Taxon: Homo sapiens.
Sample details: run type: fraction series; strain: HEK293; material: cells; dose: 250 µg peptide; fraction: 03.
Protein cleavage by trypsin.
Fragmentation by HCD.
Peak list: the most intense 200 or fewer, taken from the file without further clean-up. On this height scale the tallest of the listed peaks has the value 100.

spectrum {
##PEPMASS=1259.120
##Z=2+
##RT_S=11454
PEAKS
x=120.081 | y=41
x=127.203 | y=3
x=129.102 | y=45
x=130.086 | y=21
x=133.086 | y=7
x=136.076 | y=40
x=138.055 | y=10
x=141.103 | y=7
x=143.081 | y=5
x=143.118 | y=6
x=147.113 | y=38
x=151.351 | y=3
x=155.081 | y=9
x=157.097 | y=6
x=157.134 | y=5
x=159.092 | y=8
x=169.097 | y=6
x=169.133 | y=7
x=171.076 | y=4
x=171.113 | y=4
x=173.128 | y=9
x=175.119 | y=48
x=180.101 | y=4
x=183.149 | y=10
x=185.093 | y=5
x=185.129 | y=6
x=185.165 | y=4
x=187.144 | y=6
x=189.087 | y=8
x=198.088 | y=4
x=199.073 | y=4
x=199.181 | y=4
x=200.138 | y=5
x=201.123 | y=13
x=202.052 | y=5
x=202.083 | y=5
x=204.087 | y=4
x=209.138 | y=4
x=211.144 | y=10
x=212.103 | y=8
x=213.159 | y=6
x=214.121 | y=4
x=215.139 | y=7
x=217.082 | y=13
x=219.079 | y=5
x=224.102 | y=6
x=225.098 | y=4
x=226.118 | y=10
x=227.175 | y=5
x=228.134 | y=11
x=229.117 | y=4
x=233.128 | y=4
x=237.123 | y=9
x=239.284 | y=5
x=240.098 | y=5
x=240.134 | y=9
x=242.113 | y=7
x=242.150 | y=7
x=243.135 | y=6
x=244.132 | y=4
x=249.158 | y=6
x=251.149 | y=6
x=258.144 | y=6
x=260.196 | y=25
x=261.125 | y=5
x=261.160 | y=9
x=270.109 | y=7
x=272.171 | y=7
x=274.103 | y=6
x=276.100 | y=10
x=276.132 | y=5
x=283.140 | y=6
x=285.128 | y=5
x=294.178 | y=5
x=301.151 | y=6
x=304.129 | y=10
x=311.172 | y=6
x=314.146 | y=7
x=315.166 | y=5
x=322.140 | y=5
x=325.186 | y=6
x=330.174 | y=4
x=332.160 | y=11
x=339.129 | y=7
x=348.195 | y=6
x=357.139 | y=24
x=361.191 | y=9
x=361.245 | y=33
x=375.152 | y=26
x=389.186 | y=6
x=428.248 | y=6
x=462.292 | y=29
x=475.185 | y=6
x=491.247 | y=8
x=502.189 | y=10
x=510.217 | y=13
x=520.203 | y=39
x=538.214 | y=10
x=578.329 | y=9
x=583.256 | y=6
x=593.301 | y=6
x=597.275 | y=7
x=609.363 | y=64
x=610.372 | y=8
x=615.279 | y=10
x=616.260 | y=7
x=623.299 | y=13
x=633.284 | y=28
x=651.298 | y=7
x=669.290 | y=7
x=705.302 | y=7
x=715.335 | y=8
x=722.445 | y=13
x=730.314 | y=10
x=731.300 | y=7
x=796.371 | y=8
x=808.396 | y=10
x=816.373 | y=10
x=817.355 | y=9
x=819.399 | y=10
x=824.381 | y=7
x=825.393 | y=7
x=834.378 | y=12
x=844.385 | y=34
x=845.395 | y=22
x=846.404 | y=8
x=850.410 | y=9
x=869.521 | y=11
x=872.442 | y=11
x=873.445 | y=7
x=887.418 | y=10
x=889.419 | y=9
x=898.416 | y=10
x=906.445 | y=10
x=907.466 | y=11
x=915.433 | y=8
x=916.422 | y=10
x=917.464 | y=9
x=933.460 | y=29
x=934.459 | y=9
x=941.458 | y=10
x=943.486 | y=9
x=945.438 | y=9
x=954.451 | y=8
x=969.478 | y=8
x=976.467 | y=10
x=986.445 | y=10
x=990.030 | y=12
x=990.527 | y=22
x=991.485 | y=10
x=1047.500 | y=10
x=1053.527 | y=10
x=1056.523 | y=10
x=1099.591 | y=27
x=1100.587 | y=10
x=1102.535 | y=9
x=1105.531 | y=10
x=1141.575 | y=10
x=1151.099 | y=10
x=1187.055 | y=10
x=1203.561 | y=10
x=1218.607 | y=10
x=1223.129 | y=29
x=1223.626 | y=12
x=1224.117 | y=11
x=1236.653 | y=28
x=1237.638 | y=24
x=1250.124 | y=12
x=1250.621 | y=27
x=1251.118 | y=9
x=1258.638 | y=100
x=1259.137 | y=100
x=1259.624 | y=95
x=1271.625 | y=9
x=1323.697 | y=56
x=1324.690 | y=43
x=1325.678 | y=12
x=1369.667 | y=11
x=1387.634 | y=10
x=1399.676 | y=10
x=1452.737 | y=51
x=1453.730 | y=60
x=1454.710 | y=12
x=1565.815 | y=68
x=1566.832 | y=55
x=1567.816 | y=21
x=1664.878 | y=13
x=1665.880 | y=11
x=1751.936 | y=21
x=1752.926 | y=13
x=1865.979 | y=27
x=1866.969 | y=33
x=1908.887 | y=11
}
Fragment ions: y13 1565.815, y5 609.363, y12 isotope 1453.730, y11 1323.697, y12 1452.737, y1-18 129.102, y11 isotope 1324.690, Imm-F 120.081, Imm-Y 136.076, b5-18 520.203, y1 147.113, y3 361.245, y4 462.292, b6-18 633.284, y10 1236.653, y9 1099.591, prec-17^2 1250.621, b4 375.152, y2 260.196, b4-18 357.139, y17^2 990.527, y15 1751.936, y1-17 130.086, internal-LN[+0.9840]-28 201.123, y14 1664.878, b2 217.082, y15 isotope 1752.926, y6 722.445, a6 623.299, a5 510.217, prec-18^2 1250.124, y7 869.521, y14 isotope 1665.880, b17 1908.887, y20^2 1151.099, b15-17^2 816.373, b5 538.214, b10-18 1047.500, internal-GTY-18 304.129, b16^2 898.416, y9 isotope 1100.587, internal-FI 261.160, prec-17^2 isotope 1251.118, y5 isotope 610.372, a2 189.087, internal-TEFI 491.247, b6 651.298, internal-TI 215.139, b3 274.103, internal-VI 213.159, internal-IE 243.135, internal-TI-28 187.144, internal-GTY 322.140, internal-VI-28 185.165, internal-LN[+0.9840] 229.117, b2-18 199.073, internal-SH 225.098
Rank 1: SEGTYLN[+0.9840]SVIESHTEFIFTTIK
Match confidence: likely
Competing matches: SEGTYLNSVIESHTEFIFTTIK picked at isotope +1 (long shot)
The extra dalton could be deamidation or an isotope peak.
From protein: Isoleucine--tRNA ligase, cytoplasmic (IARS1, P41252)
Organism: Homo sapiens
Neutral mass: 2516.225 Da